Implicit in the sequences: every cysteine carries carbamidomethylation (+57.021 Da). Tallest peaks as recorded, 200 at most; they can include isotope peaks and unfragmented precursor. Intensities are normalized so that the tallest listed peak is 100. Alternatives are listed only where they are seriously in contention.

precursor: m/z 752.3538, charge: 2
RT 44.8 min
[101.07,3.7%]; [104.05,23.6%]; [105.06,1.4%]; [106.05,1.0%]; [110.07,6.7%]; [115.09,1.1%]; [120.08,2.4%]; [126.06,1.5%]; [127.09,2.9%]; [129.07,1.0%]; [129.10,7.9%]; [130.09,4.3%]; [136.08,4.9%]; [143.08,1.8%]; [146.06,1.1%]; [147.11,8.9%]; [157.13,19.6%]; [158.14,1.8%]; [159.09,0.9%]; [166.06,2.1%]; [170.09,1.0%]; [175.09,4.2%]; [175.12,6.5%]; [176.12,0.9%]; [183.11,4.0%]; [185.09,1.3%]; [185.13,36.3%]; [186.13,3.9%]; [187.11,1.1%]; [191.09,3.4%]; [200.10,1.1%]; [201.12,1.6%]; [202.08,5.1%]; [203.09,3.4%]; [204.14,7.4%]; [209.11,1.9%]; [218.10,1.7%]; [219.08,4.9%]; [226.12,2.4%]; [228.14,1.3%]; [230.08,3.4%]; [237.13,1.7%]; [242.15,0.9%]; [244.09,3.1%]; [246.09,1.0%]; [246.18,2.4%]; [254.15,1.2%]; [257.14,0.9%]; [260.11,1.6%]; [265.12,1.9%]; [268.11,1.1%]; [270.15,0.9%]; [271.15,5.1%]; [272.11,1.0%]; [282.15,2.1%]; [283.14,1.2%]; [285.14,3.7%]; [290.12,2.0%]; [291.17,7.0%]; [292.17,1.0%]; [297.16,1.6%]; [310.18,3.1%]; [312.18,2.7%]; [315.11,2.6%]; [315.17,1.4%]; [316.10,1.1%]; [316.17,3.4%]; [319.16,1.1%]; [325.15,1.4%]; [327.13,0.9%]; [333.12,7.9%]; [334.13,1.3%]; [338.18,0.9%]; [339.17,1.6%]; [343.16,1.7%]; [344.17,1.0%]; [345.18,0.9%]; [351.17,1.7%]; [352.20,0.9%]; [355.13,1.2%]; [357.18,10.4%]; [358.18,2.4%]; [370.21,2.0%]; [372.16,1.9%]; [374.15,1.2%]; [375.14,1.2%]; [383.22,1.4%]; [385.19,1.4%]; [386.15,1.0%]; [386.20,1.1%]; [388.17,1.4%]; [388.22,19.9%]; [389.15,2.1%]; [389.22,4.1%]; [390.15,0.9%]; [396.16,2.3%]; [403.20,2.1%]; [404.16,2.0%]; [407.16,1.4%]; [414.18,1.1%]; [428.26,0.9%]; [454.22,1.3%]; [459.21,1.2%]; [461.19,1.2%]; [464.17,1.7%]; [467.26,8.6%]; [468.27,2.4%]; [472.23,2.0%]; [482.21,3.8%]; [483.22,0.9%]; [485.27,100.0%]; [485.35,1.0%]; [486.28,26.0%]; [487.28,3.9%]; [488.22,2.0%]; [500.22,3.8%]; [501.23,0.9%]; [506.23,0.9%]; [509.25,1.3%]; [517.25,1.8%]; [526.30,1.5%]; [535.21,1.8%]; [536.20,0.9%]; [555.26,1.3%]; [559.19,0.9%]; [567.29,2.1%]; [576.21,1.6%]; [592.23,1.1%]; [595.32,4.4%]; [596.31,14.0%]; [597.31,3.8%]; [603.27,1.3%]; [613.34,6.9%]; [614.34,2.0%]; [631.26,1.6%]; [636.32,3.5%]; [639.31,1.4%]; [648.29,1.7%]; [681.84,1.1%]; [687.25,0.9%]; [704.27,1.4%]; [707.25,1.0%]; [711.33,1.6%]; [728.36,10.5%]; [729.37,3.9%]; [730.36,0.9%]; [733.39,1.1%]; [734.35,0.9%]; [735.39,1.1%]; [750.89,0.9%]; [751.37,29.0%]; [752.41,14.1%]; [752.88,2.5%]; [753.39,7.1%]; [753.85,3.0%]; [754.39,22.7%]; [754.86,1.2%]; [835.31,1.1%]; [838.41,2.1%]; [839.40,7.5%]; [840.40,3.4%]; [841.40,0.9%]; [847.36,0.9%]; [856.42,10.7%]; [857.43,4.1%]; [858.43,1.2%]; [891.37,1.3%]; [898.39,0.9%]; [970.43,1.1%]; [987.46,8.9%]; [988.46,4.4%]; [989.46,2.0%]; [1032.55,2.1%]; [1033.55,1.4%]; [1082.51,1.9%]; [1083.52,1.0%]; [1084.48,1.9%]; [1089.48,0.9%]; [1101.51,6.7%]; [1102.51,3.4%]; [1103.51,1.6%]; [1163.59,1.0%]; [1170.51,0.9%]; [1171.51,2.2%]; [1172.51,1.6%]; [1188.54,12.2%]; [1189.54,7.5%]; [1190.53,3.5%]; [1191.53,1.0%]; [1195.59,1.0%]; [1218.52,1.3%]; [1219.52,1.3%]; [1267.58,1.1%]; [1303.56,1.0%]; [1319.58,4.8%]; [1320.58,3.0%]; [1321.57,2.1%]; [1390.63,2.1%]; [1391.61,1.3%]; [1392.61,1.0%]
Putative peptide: IAMSNMQDQPPSGK (0.99)
PTMs: none; Elemental formula: C61H102N18O22S2; Mass error: +4.9 ppm; Bond coverage: 13 of 13; From protein: Band 7 domain-containing protein (SLP3, A0A1D8PTU3); Position in protein: 298-311; Taxon: Candida albicans; Residues the ladder does not order: none
Peak annotations:
immonium Q	101.07
immonium M	104.05
immonium M iso1	105.06
y1-H2O	129.10
y1-NH3	130.09
y1	147.11
a2	157.13
a2 iso1	158.14
AM-CO internal	175.09
PS internal	185.09
b2	185.13
b2 iso1	186.13
y2-NH3	187.11
MS-CO internal	191.09
SN internal	202.08
AM internal	203.09
y2	204.14
NM-CO internal	218.10
MS internal	219.08
QP internal	226.12
QD internal	244.09
NM internal	246.09
MQ internal	260.11
AMS-H2O internal	272.11
PPS internal	282.15
AMS internal	290.12
y3	291.17
y3 iso1	292.17
MSN-H2O internal	315.11
b3	316.17
MSN internal	333.12
MSN internal iso1	334.13
PPSG internal	339.17
y4-H2O	370.21
NMQ internal	374.15
MQD internal	375.14
b4-H2O	385.19
y4	388.22
y4 iso1	389.22
b4	403.20
SNMQ internal	461.19
MSNM internal	464.17
y5-H2O	467.26
y5-H2O iso1	468.27
y5	485.27
y5 iso1	486.28
y5 iso2	487.28
b5-NH3	500.22
b5-NH3 iso1	501.23
b5	517.25
y6-H2O	595.32
y6-NH3	596.31
y6-NH3 iso1	597.31
y6	613.34
y6 iso1	614.34
b6-NH3	631.26
b6	648.29
y7-NH3	711.33
y7	728.36
y7 iso1	729.37
y7 iso2	730.36
y8-H2O	838.41
y8-NH3	839.40
y8-NH3 iso1	840.40
y8	856.42
y8 iso1	857.43
y8 iso2	858.43
b8	891.37
y9-NH3	970.43
y9	987.46
y9 iso1	988.46
y9 iso2	989.46
y10-NH3	1084.48
y10	1101.51
y10 iso1	1102.51
y11-NH3	1171.51
y11-NH3 iso1	1172.51
y11	1188.54
y11 iso1	1189.54
y11 iso2	1190.53
y11 iso3	1191.53
y12	1319.58
y12 iso1	1320.58
y13	1390.63

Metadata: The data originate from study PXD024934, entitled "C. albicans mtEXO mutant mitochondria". Sampled organism(s): Candida albicans. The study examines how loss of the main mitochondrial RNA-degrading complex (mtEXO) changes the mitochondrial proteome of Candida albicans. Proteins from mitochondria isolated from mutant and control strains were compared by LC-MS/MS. Experimental condition: material: isolated mitochondria; extract: FASP trypsin digest. Cleavage enzyme: trypsin. Instrument and fragmentation method: LTQ Orbitrap Elite, HCD.